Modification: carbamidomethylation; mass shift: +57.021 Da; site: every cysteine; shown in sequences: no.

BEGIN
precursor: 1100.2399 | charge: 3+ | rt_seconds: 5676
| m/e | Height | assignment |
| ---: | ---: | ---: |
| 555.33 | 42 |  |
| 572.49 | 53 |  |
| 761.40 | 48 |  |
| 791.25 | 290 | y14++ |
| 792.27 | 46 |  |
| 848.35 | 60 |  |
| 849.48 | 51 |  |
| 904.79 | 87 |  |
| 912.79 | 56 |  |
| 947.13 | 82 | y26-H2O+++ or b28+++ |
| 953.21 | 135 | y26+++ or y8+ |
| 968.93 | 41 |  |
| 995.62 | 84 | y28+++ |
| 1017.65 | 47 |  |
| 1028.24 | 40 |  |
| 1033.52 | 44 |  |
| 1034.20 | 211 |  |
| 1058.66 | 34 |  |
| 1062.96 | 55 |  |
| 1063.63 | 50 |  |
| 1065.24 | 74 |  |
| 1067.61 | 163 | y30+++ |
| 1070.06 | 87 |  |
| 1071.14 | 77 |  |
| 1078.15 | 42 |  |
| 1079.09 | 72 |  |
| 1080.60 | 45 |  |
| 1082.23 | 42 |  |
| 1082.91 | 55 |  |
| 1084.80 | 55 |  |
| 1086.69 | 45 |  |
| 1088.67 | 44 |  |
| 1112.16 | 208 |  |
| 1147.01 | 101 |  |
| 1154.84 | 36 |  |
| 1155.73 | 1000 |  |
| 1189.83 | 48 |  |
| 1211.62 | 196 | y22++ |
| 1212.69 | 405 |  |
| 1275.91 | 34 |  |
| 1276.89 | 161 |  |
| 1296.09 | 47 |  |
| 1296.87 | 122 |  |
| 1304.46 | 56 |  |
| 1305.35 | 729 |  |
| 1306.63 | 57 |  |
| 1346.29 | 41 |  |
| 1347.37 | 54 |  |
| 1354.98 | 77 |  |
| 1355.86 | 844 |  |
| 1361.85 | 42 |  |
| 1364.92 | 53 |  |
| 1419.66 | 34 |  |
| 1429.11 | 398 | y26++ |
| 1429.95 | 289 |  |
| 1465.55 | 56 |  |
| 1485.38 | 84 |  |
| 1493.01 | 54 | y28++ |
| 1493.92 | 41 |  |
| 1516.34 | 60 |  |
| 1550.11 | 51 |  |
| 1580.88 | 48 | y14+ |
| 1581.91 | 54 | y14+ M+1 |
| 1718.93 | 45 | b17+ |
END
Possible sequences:
* VTNGAFTGEISPGMIKDLGATWVVLGHSERR [almost certain, 99%]
Calculated monoisotopic mass: 3297.6928 Da; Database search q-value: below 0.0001; Observed mass: 3297.698 Da; Residues whose order the peaks leave open: T2-N3, G4-A5, F6-E9, I10-D17, L18-R31

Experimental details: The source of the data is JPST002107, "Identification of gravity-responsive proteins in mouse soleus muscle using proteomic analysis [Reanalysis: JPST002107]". Material from Mus musculus was analysed. Proteomic study of mouse soleus muscle under altered gravity (spaceflight, hypergravity and hindlimb unloading) to find gravity-responsive proteins linked to muscle and bone loss. Muscles from male C57BL/6J mice were analysed against matched controls, and soluble and insoluble protein fractions appear to have been measured separately. The sample: strain: C57BL/6J; material: soleus muscle; treatment: hypergravity. Enzyme used for proteolysis: trypsin. Spectra from LTQ Orbitrap Elite. The fragment scans are low resolution (about ±0.5 m/z).